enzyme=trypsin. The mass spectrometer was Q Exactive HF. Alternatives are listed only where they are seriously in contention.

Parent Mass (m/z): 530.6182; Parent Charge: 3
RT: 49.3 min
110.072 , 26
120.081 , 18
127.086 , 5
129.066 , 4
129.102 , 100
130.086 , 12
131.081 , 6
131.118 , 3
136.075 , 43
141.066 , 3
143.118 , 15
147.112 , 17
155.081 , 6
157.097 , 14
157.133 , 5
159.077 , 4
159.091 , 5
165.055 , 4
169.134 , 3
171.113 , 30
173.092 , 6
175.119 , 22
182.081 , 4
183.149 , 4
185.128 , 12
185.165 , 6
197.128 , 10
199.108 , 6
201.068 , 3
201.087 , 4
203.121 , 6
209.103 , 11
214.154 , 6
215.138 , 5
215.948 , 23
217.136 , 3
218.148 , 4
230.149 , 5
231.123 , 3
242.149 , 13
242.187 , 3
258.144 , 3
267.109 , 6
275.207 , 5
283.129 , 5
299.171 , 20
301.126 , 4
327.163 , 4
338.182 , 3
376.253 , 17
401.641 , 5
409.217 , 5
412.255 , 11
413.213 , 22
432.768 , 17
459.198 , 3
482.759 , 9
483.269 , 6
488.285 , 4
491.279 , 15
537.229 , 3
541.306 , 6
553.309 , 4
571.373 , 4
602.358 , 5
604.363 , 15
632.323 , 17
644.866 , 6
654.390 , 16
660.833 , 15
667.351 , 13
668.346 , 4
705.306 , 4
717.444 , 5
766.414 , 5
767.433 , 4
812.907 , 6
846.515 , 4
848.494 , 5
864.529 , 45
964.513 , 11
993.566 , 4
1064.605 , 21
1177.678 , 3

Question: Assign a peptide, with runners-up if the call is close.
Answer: GVLGPGNM(ox)MLIDTKK
Conf.: 90%
Competing matches: GVLGPGNMM(ox)LIDTKK, 5%
The fragments leave the site open.

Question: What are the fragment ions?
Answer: 129.10 (a2) | 130.09 (y1-17) | 147.11 (y1) | 157.10 (b2) | 242.19 (a3) | 275.21 (y2) | 376.25 (y3) | 491.28 (y4) | 604.36 (y5) | 632.32 (y11^2) | 660.83 (y12^2) | 717.44 (y6) | 848.49 (y7)
Another precursor seems to contribute: IGLQIAEPIIKHEK [z=3] - 171.11 (b2) | 412.26 (b4) | 413.21 (y3) | 541.31 (y4) | 654.39 (y5) | 864.53 (y7) | 993.57 (y8) | 1064.61 (y9)